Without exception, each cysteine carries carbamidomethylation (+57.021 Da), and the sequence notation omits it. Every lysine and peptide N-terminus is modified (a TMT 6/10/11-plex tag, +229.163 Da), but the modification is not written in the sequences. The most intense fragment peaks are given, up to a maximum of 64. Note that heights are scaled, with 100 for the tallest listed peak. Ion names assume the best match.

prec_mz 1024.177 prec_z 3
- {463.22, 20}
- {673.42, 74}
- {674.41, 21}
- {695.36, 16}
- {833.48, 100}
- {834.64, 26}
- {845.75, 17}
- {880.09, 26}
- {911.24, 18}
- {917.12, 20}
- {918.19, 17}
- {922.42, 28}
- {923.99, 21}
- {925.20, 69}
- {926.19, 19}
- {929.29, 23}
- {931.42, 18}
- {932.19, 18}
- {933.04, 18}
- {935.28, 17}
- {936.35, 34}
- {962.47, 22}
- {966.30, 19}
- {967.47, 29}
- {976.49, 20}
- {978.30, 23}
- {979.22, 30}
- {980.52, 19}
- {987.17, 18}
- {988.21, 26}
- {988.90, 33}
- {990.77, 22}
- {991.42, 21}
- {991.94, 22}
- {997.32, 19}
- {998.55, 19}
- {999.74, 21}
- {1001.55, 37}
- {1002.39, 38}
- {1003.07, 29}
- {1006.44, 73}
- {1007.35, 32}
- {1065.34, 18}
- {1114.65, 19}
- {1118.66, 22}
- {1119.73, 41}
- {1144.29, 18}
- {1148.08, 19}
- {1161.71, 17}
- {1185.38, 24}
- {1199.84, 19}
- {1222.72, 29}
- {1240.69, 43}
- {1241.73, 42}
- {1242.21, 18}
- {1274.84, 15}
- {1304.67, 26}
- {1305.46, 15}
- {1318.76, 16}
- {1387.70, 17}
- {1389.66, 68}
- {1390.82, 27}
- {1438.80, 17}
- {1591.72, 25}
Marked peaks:
- y2, 463.22
- y4, 673.42
- y4 iso1, 674.41
- y5, 833.48
- y5 iso1, 834.64
- b14++, 925.20
- y6, 962.47
- b7-H2O, 980.52
- b15++, 990.77
- b7, 998.55
- b17++, 1119.73
- b8, 1161.71
- b18++, 1199.84
- y8, 1222.72
- b20++, 1304.67
- b10, 1389.66
- b10 iso1, 1390.82
- b12, 1591.72
Interpretation: LQLLDGEYEVAMQEMEECPISK, 90%
Mods: only the fixed ones
Calculated monoisotopic mass: 3069.5114 Da
Intensity explained: 37%
Bond coverage: 10 of 21
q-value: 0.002
Precursor neutral mass: 3069.509 Da

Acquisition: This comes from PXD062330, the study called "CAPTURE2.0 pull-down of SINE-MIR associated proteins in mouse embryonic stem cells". The sample originates from Mus musculus. The study asks which proteins associate with MIR (a SINE transposable element family) in mouse embryonic stem cells. Cell lines expressing biotinylated dCas9 with MIR-targeting sgRNAs were used for CAPTURE2.0 biotin pull-down, and the captured proteins were quantified by TMT-labelled mass spectrometry, with the conditions multiplexed in one run. CAPTURE2.0 biotin pull-down eluates digested on S-Trap micro columns, TMTsixplex labelled and pooled; nanoLC on ACQUITY BEH C18 column coupled to Orbitrap Eclipse Tribrid, LC-MS/MS. The sample: strain: embryonic stem cells; material: cells; extract: CAPTURE2.0 biotin pull-down (biotinylated dCas9 with MIR-targeting sgRNAs). The peptides result from digestion with trypsin. The peptide ions were fragmented by CID; the mass spectrometer was Orbitrap Eclipse. MS2 resolution: low (0.5 m/z tolerance).